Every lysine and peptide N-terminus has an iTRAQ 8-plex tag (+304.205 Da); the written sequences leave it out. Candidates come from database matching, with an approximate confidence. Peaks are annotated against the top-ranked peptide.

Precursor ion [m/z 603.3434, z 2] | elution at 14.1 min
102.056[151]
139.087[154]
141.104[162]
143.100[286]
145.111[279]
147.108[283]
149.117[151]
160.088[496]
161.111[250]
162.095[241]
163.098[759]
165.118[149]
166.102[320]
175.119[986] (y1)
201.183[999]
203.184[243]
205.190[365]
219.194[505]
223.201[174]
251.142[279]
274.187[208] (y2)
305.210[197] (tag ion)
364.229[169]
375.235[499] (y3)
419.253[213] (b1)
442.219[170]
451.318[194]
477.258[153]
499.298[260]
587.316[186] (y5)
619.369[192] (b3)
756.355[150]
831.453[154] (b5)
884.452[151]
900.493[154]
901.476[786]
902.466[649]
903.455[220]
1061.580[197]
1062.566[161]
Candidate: NSLPDTVR
Confidence: 99%
Calculated monoisotopic mass: 1204.6719 Da
Explained intensity: 21%
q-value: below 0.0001
From protein: Eukaryotic translation initiation factor 6 (EIF6, A0A3Q1EMA4)
Order taken from the database: S2-L3, P4-D5

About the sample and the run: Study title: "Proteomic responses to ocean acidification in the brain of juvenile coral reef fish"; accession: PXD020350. Taxon: Acanthochromis polyacanthus. Digest: trypsin. The instrument used was Q Exactive HF.